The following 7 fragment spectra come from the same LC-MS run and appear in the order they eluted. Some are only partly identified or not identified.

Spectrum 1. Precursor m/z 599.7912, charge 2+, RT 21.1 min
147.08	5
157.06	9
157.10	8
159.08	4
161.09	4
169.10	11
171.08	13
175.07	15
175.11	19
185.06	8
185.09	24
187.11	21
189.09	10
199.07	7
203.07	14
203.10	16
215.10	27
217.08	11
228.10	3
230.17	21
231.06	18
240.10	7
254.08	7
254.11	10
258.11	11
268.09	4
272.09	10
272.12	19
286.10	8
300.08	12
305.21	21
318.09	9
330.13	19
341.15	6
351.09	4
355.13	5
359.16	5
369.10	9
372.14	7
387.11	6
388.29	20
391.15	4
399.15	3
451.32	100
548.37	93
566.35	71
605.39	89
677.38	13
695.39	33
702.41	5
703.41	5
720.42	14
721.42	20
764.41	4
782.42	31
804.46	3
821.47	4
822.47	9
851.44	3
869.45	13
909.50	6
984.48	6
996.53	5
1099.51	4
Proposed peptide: VDDSSEDK[TMTpro] [99%]
Modifications: a TMTpro tag on K8
Intensity explained: 39%
Backbone bonds with an ion: 7 of 7
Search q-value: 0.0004
Ion assignments: 187.11 a2, 215.10 b2, 300.08 DDS-H2O internal, 305.21 cleaved tag, 318.09 DDS internal, 330.13 b3, 399.15 b4-H2O, 451.32 y1, 566.35 y2, 677.38 y3-H2O, 695.39 y3, 764.41 y4-H2O, 782.42 y4, 851.44 y5-H2O, 869.45 y5, 984.48 y6, 1099.51 y7

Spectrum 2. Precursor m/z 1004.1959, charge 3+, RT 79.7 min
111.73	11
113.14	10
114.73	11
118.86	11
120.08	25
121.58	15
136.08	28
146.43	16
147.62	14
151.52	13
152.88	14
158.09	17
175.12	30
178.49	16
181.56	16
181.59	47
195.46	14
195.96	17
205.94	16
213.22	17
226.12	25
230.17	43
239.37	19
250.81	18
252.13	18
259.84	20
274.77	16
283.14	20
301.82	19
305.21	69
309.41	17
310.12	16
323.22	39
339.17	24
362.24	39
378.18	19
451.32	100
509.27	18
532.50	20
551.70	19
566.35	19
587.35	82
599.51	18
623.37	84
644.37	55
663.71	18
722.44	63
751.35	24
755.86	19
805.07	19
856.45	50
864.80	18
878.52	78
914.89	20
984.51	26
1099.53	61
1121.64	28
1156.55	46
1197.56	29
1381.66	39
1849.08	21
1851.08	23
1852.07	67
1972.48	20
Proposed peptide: [TMTpro]-GPQGPN[Deamidated]GADGPQGPPGSIGSVGVVGDK[TMTpro] [98%]
Modifications: a TMTpro tag on the N-terminus, deamidation on N6 and a TMTpro tag on K27
Intensity explained: 51%
Backbone bonds with an ion: 14 of 26
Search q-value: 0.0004
Ion assignments: 226.12 PQ internal, 252.13 GPP internal, 283.14 PQG internal, 305.21 cleaved tag, 339.17 PPGS internal, 362.24 b1, 451.32 y1, 509.27 PPGSIG internal, 566.35 y2, 587.35 b3, 623.37 y3, 644.37 b4, 722.44 y4, 856.45 b6, 878.52 y6, 984.51 b8, 1099.53 b9, 1121.64 y9, 1156.55 b10, 1381.66 b12

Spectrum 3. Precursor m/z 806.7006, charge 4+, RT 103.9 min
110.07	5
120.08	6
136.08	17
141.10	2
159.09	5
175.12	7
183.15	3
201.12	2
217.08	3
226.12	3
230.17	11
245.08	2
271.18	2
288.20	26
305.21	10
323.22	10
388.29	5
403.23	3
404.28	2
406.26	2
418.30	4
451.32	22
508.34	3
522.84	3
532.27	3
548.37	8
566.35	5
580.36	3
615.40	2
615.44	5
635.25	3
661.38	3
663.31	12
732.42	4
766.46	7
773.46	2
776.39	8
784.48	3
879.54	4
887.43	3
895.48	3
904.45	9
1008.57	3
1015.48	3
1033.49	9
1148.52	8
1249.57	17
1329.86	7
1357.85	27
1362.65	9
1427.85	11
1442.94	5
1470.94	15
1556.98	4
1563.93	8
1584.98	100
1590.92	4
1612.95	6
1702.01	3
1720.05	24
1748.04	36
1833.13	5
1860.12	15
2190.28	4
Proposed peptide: [TMTpro]-RK[TMTpro]PAPAQLNYLLTDEQIMEDLR via the M+1 peak [99%]
Modifications: a TMTpro tag on the N-terminus and a TMTpro tag on K2
Intensity explained: 67%
Backbone bonds with an ion: 16 of 21
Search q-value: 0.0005
Ion assignments: 136.08 imm Y, 175.12 y1, 217.08 TD internal, 245.08 DE internal, 271.18 y2-NH3, 288.20 y2, 305.21 cleaved tag, 403.23 y3, 522.84 b4-NH3 2+, 532.27 y4, 615.40 b6 2+, 663.31 y5, 776.39 y6, 784.48 b9-NH3 2+, 887.43 y7-NH3, 904.45 y7, 1015.48 y8-H2O, 1033.49 y8, 1148.52 y9, 1249.57 y10, 1329.86 a7, 1357.85 b7, 1362.65 y11, 1442.94 a8, 1470.94 b8, 1556.98 a9, 1584.98 b9, 1720.05 a10, 1748.04 b10, 2190.28 b14

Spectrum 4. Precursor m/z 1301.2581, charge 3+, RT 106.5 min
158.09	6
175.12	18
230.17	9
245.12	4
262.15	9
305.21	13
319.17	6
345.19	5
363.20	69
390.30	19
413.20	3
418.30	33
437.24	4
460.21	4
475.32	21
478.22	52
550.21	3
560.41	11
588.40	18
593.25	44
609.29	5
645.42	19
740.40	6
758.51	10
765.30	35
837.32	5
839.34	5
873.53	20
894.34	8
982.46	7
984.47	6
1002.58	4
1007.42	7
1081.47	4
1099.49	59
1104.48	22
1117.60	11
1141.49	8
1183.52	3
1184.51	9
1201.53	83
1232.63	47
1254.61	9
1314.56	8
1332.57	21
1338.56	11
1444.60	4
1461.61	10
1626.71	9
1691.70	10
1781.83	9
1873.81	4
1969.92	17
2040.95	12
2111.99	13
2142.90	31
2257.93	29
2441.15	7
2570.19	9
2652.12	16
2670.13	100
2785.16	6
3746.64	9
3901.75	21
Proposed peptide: [TMTpro]-LGLGIDEDDPTVDDTSAAVTEEMPPLEGDDDTSR and a sodium ion in place of a proton (+21.982 Da), position not fixed by the fragments [90%]
Ion assignments: 158.09 y1-NH3, 175.12 y1, 245.12 y2-NH3, 262.15 y2, 305.21 cleaved tag, 345.19 y3-H2O, 363.20 y3, 390.30 a1, 413.20 DPTV internal, 418.30 b1, 437.24 PPLE internal, 460.21 y4-H2O, 475.32 b2, 478.22 y4, 550.21 PTVDD[Cation:Na] internal, 560.41 a3, 588.40 b3, 593.25 y5, 609.29 PPLEGD internal, 645.42 b4, 758.51 b5, 765.30 y7, 873.53 b6, 894.34 y8, 1002.58 b7, 1007.42 y9, 1104.48 y10, 1117.60 b8, 1183.52 y11-H2O, 1184.51 y11-NH3, 1201.53 y11, 1232.63 b9, 1314.56 y12-H2O, 1332.57 y12, 1461.61 y13, 1691.70 y15, 1781.83 b14, 1969.92 b16, 2040.95 b17, 2111.99 b18, 2257.93 y21, 2441.15 b21, 2570.19 b22, 2652.12 y25-H2O, 2670.13 y25, 2785.16 y26, 3901.75 precursor

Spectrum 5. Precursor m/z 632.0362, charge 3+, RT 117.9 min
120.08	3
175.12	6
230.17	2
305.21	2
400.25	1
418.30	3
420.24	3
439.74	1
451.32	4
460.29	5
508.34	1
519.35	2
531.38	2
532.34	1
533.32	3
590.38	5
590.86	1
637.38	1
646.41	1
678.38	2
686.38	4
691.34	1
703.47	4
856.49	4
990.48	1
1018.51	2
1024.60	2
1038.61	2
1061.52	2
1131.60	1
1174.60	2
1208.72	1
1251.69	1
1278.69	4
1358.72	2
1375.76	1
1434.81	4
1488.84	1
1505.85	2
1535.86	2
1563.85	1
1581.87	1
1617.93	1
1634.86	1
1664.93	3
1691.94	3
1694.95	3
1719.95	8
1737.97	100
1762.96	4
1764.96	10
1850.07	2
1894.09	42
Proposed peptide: [TMTpro]-TIAIIAEGIPEALTR with a sodium ion in place of a proton (+21.982 Da) (unlocalised) [90%]
Ion assignments: 175.12 y1, 305.21 cleaved tag, 460.29 y4, 519.35 b2, 590.38 b3, 686.38 y6, 703.47 b4, 856.49 y8, 990.48 y9-NH3, 1038.61 b7, 1061.52 y10-NH3, 1174.60 y11-NH3, 1208.72 b9, 1358.72 y13-NH3, 1375.76 y13, 1434.81 b11, 1488.84 y14, 1505.85 b12, 1894.09 precursor

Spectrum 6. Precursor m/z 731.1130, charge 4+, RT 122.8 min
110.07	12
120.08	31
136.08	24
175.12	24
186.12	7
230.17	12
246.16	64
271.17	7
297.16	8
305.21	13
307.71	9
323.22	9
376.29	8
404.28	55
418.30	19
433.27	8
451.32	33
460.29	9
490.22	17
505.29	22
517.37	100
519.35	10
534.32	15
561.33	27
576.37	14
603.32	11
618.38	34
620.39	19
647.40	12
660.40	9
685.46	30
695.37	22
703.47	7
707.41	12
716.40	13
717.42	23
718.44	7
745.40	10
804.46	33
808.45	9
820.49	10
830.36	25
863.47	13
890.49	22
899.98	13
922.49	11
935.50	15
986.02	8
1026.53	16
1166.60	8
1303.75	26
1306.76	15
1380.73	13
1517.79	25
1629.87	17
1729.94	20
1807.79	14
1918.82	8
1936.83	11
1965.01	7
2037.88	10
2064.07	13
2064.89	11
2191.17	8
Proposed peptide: [TMTpro]-VLPAQATEYAFAFIQVPQDEDAR with a calcium ion in place of two protons (+37.947 Da); the site is not settled [40%]; else something unlisted [60%]
Ion assignments: 120.08 imm F, 136.08 imm Y, 175.12 y1, 246.16 y2, 297.16 PAQ internal, 305.21 cleaved tag, 376.29 a1, 404.28 b1, 490.22 y4, 517.37 b2, 685.46 b4, 1807.79 y15, 1918.82 y16-H2O, 1936.83 y16, 2037.88 y17

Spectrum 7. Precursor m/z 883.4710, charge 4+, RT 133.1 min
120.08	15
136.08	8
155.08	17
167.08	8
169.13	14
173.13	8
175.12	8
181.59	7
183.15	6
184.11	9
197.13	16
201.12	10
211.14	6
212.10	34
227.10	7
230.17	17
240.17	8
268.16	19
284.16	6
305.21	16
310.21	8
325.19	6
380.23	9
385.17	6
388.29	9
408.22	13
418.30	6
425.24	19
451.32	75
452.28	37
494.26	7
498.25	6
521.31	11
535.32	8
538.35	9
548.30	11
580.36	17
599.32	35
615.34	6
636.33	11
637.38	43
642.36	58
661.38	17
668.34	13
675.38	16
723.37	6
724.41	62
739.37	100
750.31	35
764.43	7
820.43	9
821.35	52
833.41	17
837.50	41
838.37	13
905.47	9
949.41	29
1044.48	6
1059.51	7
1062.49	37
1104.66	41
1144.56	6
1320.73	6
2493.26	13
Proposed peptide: [TMTpro]-FM[Oxidation]C[Trioxidation]AQLPNPVLDSISIIDTPGILSGEK[TMTpro] [90%]
Modifications: a TMTpro tag on the N-terminus, oxidation on M2, trioxidation on C3 and a TMTpro tag on K27
Intensity explained: 64%
Backbone bonds with an ion: 13 of 26
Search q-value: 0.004
Ion assignments: 120.08 imm F, 155.08 PG internal, 169.13 PV-CO internal, 173.13 SI-CO internal, 183.15 LP-CO internal, 184.11 PN-CO internal, 197.13 PV internal, 201.12 SI internal, 211.14 LP internal, 212.10 PN internal, 268.16 PGI internal, 305.21 cleaved tag, 310.21 PVL internal, 325.19 LPN internal, 408.22 PNPV internal, 425.24 PVLD internal, 451.32 y1, 452.28 b1, 521.31 PNPVL internal, 535.32 b2-CH4SO, 580.36 y2, 599.32 b2, 636.33 PNPVLD internal, 637.38 y3, 724.41 y4, 750.31 b3, 821.35 b4, 837.50 y5, 949.41 b5, 1044.48 b6-H2O, 1062.49 b6, 1104.66 y8, 1320.73 y10

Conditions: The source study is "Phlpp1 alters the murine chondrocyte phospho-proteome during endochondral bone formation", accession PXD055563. Taxonomy: Mus musculus. Conditions of this sample: material: chondrocytes; extract: total protein (unenriched); fraction: 09. Protease: trypsin. Note that the instrument was Orbitrap Fusion Lumos.